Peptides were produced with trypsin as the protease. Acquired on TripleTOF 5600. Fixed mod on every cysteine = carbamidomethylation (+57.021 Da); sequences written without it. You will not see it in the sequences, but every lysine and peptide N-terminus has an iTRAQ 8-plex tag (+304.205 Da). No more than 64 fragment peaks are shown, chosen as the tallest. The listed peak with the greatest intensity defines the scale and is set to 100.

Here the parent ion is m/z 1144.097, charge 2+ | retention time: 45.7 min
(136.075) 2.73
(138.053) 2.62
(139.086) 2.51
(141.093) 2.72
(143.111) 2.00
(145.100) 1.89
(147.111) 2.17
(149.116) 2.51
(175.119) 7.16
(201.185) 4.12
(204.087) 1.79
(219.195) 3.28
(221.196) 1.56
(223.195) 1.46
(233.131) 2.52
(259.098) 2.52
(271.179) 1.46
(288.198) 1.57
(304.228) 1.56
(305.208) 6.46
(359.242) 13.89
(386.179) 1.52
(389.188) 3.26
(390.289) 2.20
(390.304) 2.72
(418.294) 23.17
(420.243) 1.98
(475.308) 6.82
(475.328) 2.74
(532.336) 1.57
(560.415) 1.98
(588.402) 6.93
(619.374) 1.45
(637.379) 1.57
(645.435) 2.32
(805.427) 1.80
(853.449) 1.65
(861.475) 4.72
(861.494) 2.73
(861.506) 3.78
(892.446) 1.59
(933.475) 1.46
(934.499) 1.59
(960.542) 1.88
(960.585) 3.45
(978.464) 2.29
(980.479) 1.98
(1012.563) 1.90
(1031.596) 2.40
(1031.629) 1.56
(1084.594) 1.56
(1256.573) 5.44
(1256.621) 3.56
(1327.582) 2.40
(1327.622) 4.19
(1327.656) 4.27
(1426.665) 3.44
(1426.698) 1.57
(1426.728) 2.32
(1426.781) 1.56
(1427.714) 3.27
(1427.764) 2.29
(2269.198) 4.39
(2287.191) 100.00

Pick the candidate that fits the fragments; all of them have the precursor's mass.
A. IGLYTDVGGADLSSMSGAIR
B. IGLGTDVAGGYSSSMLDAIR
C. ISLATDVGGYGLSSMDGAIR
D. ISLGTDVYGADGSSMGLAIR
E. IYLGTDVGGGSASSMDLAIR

Candidate B, IGLGTDVAGGYSSSMLDAIR.

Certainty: 0.99
Interpreted peaks:
175.119: y1
288.198: y2
359.242: y3
805.427: y7
892.446: y8
1256.573: y12
1327.622: y13
1426.698: y14
418.294: b1
588.402: b3
645.435: b4
861.494: b6
960.585: b7
1031.596: b8
271.179: y2-NH3
390.304: a1
560.415: a3
2287.191: prec
136.075: Y immonium